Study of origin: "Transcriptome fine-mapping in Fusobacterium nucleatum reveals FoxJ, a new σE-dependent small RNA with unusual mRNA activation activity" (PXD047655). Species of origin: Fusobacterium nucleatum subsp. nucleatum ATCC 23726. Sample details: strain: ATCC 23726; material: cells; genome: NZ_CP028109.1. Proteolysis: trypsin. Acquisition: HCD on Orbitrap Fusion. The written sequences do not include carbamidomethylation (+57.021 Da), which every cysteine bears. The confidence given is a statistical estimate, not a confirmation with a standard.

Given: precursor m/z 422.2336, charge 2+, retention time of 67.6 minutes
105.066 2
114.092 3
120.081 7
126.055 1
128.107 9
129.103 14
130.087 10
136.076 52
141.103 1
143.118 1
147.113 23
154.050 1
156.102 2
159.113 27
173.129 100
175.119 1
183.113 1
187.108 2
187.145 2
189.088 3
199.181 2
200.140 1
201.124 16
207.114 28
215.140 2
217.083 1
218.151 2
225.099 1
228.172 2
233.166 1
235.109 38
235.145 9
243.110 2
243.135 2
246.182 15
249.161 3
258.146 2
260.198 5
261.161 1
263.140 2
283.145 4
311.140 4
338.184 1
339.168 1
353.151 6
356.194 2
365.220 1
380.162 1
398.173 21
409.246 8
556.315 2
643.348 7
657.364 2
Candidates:
* SISFYVK, probability 0.99
Theoretical neutral mass: 842.4538 Da | Error: -1.4 ppm | Explained intensity: 80% | Cleavages seen: 5 of 6 | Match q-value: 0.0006 | Protein: PH domain-containing protein (HMPREF0397_0053, D5RA18) | Position in protein: 2-8 | Order taken from the database: S1-I2
Fragment matches: 147.113 (y1), 246.182 (y2), 409.246 (y3), 556.315 (y4), 643.348 (y5), 201.124 (b2), 129.103 (y1-H2O), 130.087 (y1-NH3), 228.172 (y2-H2O), 183.113 (b2-H2O), 173.129 (a2), 207.114 (SF-CO internal), 235.109 (SF internal), 235.145 (YV-CO internal), 263.140 (YV internal), 283.145 (FY-CO internal), 311.140 (FY internal), 380.162 (SFY-H2O internal), 398.173 (SFY internal), 120.081 (imm. F), 136.076 (imm. Y)